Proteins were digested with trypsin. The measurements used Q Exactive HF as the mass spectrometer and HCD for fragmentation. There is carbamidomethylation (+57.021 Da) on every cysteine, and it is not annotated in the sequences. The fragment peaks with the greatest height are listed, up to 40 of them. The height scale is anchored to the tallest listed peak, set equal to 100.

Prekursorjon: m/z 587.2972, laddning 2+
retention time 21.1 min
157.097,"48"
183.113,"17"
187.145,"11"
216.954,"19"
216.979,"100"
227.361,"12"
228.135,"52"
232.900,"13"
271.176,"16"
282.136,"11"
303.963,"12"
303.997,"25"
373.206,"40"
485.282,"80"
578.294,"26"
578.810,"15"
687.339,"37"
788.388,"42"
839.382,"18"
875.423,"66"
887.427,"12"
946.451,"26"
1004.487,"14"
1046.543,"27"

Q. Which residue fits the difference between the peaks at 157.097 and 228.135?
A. That is a gap of 71.038, so it matches alanine (A) (residue mass 71.037).

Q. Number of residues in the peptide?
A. Its length is 13 residues.

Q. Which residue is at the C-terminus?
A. It is arginine (R).

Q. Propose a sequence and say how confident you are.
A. GVAASTSDPAAAR, confident, 99%

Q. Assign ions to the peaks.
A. y5 at 485.282, y7 at 687.339, y8 at 788.388, y9 at 875.423, y10 at 946.451, b2 at 157.097, b3 at 228.135, b10-18 at 839.382, prec-18^2 at 578.294

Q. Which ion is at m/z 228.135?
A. The signal at m/z 228.135 is annotated b3: the first 3 residues (GVA), charge 1+.